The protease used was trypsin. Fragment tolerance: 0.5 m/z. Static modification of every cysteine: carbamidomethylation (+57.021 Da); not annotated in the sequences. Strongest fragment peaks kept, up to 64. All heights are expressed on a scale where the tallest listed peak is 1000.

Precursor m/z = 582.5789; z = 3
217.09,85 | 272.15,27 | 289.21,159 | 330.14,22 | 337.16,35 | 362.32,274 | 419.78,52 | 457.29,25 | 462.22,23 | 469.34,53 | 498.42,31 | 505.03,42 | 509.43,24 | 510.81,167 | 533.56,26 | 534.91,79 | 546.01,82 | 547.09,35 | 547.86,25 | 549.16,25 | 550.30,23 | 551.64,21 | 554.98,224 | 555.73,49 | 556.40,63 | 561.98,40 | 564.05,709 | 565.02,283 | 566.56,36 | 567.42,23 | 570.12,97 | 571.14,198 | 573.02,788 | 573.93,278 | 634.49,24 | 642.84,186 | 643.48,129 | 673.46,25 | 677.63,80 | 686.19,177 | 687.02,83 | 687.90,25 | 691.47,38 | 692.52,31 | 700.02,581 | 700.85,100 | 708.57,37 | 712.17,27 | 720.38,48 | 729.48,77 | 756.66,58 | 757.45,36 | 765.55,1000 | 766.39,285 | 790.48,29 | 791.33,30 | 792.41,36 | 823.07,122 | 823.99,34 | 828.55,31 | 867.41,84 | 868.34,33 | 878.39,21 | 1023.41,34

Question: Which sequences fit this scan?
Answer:
1. TDMNESMVDYRDNR [0.98]

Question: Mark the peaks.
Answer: b2 at 217.09; y2 at 289.21; b3-H2O at 330.14; y5^2 at 362.32; b4 at 462.22; y7^2 at 469.34; y12^3 at 510.81; y8^2 at 534.91; b5-H2O at 573.02; b5-H2O+i at 573.93; y10^2 at 642.84; y11^2 at 700.02; b12^2 at 729.48; y12^2 at 765.55; y13^2 at 823.07; b9 at 1023.41